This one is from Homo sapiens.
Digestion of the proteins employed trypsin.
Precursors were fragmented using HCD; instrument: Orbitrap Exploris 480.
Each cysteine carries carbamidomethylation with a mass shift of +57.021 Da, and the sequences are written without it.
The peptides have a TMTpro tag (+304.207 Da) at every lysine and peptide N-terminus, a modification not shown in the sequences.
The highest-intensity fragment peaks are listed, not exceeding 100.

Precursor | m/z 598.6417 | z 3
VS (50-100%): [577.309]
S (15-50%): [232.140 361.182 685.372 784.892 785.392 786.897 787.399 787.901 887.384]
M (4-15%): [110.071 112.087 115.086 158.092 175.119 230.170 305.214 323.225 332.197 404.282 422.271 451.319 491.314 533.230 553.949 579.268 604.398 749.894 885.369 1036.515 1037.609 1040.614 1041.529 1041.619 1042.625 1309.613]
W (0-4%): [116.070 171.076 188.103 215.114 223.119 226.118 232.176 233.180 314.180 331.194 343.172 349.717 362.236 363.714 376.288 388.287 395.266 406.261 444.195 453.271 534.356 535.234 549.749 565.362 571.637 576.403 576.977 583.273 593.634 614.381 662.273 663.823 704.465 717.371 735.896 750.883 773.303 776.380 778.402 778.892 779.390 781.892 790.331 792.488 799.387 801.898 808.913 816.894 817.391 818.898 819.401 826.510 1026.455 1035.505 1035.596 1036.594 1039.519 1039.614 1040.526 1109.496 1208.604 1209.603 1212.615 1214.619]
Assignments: y1 +R = 175.119; y2 +G = 232.140; y3 +E = 361.182; y5 +GD = 533.230; y6 +E = 662.273; y7 +Q = 790.331; y8 +P = 887.384; y8(2+) = 444.195; b1 +V = 404.282; b2 +S = 491.314; b3 +L = 604.398; b10(2+) = 717.371; b11(2+) +E = 781.892; y1-NH3 = 158.092; y2-NH3 = 215.114; y3-H2O = 343.172; y7-NH3 = 773.303; y9-NH3 = 1026.455; b12-NH3(2+) = 801.898; a1 = 376.288; a3 = 576.403; precursor-CH4SO(3+) = 577.309; imm. R-NH3 = 112.087; whole tag = 305.214
Suggested sequence: VSLM[Oxidation]RPQEGDEGR
Confidence: 0.99
Close rivals: -
Calculated mass: 1792.9062 Da
Share of listed intensity explained: 39%
Bonds covered: 10 of 12
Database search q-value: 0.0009
Protein match: Isoform 4 of Anthrax toxin receptor 2 (ANTXR2, P58335-4)
Protein's organism: Homo sapiens
Observed mass: 1792.903 Da